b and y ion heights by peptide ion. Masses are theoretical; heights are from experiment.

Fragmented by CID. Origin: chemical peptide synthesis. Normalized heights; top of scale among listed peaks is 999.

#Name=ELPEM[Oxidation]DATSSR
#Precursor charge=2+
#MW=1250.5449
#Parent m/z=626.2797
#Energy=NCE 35
  (262.151 | 10) y2
  (349.183 | 40) y3
  (450.231 | 30) y4
  (505.216 | 999) y9^2+
  (521.268 | 10) y5
  (636.295 | 20) y6
  (783.330 | 10) y7
  (1009.425 | 60) y9

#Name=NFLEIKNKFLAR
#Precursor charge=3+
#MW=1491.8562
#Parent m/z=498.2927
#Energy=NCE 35
  (175.119 | 30) y1
  (246.156 | 30) y2
  (253.658 | 30) y4^2+
  (262.119 | 100) b2
  (317.705 | 20) y5^2+
  (359.240 | 120) y3
  (373.216 | 10) b6^2+
  (374.727 | 50) y6^2+
  (375.203 | 80) b3
  (430.237 | 60) b7^2+
  (438.774 | 120) y7^2+
  (504.245 | 20) b4
  (506.309 | 190) y4
  (559.838 | 280) y9^2+
  (567.819 | 90) b9^2+
  (616.380 | 999) y10^2+
  (617.329 | 290) b5
  (624.361 | 40) b10^2+
  (634.404 | 50) y5
  (659.880 | 20) b11^2+
  (689.914 | 160) y11^2+
  (748.446 | 80) y6
  (859.467 | 20) b7
  (876.541 | 10) y7
  (987.562 | 20) b8

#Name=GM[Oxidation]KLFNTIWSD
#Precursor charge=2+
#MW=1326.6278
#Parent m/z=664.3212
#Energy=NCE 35
  (221.077 | 120) y2
  (333.159 | 67) b3
  (354.181 | 27) b6^2+
  (404.705 | 40) b7^2+
  (407.156 | 519) y3
  (446.243 | 160) b4
  (461.247 | 27) b8^2+
  (520.240 | 160) y4
  (554.286 | 253) b9^2+
  (562.293 | 93) y9^2+
  (593.312 | 493) b5
  (597.802 | 280) b10^2+
  (621.288 | 213) y5
  (635.810 | 200) y10^2+
  (707.354 | 173) b6
  (735.331 | 266) y6
  (808.402 | 200) b7
  (882.399 | 173) y7
  (921.486 | 999) b8
  (995.483 | 93) y8
  (1107.566 | 440) b9
  (1123.578 | 67) y9

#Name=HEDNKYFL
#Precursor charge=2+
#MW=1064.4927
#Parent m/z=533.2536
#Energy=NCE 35
  (267.109 | 200) b2
  (279.170 | 370) y2
  (285.668 | 10) y4^2+
  (312.640 | 40) b5^2+
  (382.136 | 160) b3
  (394.172 | 120) b6^2+
  (442.234 | 70) y3
  (467.706 | 999) b7^2+
  (496.179 | 90) b4
  (570.329 | 20) y4
  (624.274 | 360) b5
  (684.372 | 140) y5
  (787.337 | 160) b6
  (799.398 | 250) y6
  (928.441 | 170) y7
  (934.405 | 40) b7

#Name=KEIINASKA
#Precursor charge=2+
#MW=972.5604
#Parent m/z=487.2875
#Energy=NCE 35
  (218.150 | 125) y2
  (242.660 | 31) b4^2+
  (245.635 | 31) y5^2+
  (258.145 | 187) b2
  (305.182 | 125) y3
  (335.200 | 31) b6^2+
  (358.719 | 31) y7^2+
  (371.229 | 265) b3
  (376.219 | 109) y4
  (423.240 | 16) y8^2+
  (442.764 | 187) b8^2+
  (598.356 | 62) b5
  (603.346 | 328) y6
  (669.393 | 234) b6
  (716.430 | 749) y7
  (756.425 | 796) b7
  (845.473 | 999) y8
  (884.520 | 31) b8